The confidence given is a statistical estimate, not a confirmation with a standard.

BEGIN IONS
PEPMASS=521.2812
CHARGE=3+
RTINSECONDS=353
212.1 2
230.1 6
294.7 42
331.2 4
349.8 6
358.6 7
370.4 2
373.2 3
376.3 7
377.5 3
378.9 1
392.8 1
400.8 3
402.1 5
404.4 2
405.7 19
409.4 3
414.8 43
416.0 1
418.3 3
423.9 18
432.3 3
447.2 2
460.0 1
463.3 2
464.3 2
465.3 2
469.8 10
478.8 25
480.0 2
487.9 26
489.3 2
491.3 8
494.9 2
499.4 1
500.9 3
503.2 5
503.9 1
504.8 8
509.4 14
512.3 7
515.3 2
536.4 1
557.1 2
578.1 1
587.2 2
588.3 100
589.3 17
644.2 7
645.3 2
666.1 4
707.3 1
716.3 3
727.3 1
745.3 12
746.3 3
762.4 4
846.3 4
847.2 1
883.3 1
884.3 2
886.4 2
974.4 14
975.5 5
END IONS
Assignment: [+229.1629]-GMPETTQPDK[+229.1629]
Probability: 0.99
Modifications: a TMT 6/10/11-plex tag on the N-terminus and a TMT 6/10/11-plex tag on K10
Chemical formula: C61[13C]8H114N14[15N]2O22S
Backbone bonds with an ion: 6 of 9
Protein match: BAG family molecular chaperone regulator 3 (BAG3, O95817)
Position in protein: 140-149
Residues the ladder does not order: G1-E4
Ions assigned: [(294.7, "y3 2+"), (358.6, "y4 2+"), (373.2, "b5 2+"), (376.3, "y1"), (409.4, "y5 2+"), (414.8, "b6-H2O 2+"), (423.9, "b6 2+"), (478.8, "b7-H2O 2+"), (487.9, "b7 2+"), (491.3, "y2"), (588.3, "y3"), (589.3, "y3 isotope"), (644.2, "b4"), (645.3, "b4 isotope"), (716.3, "y4"), (745.3, "b5"), (746.3, "b5 isotope"), (846.3, "b6"), (847.2, "b6 isotope"), (974.4, "b7"), (975.5, "b7 isotope")]

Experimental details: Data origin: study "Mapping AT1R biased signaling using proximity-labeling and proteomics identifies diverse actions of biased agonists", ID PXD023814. The sample was prepared from Homo sapiens. Recorded for this sample: material: cells (streptavidin-enriched proximity-labeled proteins); genotype: doxycycline-inducible AT1R-APEX overexpression; extract: biotin-streptavidin enrichment; method: TMT multiplexed labeling, Orbitrap. Protease used: trypsin. The data were collected using CID fragmentation. Fragment masses are of low resolution, good to about 0.5 m/z.